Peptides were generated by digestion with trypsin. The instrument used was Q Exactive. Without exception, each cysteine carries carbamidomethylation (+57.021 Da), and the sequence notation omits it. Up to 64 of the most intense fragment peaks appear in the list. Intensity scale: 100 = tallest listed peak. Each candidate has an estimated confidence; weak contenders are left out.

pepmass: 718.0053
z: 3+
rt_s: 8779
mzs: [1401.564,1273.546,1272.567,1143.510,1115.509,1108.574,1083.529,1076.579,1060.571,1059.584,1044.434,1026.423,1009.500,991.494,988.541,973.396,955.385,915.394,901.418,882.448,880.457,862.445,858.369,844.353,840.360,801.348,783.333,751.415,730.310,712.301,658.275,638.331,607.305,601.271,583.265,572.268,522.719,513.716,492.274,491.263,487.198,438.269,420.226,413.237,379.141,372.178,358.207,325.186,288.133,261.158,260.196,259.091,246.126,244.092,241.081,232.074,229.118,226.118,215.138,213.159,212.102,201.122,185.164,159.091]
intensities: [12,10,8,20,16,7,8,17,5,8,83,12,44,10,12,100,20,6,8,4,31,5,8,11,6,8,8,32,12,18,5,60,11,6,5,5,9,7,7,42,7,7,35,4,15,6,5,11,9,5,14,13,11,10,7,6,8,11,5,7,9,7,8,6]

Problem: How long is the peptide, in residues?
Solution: The peptide is 18 residues long.

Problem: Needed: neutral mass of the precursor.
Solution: In daltons, 2150.994, from (m/z − 1.00728) × 3.

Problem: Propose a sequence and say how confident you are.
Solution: EWREEAGDAVEELFACLK
Probability: 0.99

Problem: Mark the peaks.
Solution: 260.196: y2 | 420.226: y3 | 491.263: y4 | 638.331: y5 | 751.415: y6 | 880.457: y7 | 1009.500: y8 | 1108.574: y9 | 601.271: b4 | 730.310: b5 | 801.348: b6 | 858.369: b7 | 973.396: b8 | 487.198: b8++ | 1044.434: b9 | 522.719: b9++ | 1143.510: b10 | 862.445: y7-H2O | 991.494: y8-H2O | 583.265: b4-H2O | 712.301: b5-H2O | 783.333: b6-H2O | 840.360: b7-H2O | 955.385: b8-H2O | 1026.423: b9-H2O | 513.716: b9-H2O++ | 288.133: a2 | 1115.509: a10 | 201.122: internal VE-CO | 229.118: internal VE | 232.074: internal AC | 241.081: internal EE-H2O | 244.092: internal AGD | 259.091: internal EE | 261.158: internal LF | 372.178: internal EEL | 379.141: internal FAC | 159.091: imm. W

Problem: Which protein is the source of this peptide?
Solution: Uncharacterized protein (MEDL_5060, A0A8S3Q620), residues 315 to 332; the same sequence is also encoded elsewhere (other genes: 1).